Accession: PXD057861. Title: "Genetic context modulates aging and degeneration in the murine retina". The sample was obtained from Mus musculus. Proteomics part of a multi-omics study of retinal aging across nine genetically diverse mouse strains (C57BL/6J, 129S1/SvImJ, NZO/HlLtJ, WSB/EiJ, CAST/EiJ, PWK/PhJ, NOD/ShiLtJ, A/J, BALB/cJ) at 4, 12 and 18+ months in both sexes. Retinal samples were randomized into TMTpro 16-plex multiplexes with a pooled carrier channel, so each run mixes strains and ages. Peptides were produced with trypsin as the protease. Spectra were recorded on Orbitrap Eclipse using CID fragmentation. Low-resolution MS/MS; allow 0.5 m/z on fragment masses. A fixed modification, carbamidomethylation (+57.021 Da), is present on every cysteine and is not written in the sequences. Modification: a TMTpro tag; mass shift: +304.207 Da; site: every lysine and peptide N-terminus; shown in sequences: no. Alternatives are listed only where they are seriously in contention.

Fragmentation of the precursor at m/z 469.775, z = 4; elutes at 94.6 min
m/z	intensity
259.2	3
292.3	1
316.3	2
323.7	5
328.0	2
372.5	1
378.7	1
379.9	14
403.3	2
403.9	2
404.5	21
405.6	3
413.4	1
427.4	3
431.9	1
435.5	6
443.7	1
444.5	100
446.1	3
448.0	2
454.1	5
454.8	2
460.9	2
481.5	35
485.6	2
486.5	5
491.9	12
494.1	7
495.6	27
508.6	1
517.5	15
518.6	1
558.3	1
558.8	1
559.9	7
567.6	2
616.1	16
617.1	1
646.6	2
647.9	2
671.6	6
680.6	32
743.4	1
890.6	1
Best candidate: VLED[Dehydrated]FVEIHGK (0.80); or VLE[Dehydrated]DFVEIHGK (0.10)
The peaks do not settle the modification site.
From protein: Alpha-crystallin A chain (Cryaa, P24622); Taxon: Mus musculus
What each peak is for the first candidate: 379.9 (y4 2+) | 404.5 (b1) | 405.6 (b1 M+1) | 435.5 (y5-H2O 2+) | 444.5 (y5 2+) | 446.1 (b5 2+) | 486.5 (b6-H2O 2+) | 491.9 (y10 3+) | 494.1 (y6 2+) | 495.6 (b6 2+) | 517.5 (b2) | 518.6 (b2 M+1) | 559.9 (b7 2+) | 567.6 (y7 2+) | 616.1 (y8 2+) | 646.6 (b3) | 671.6 (y9-H2O 2+) | 680.6 (y9 2+)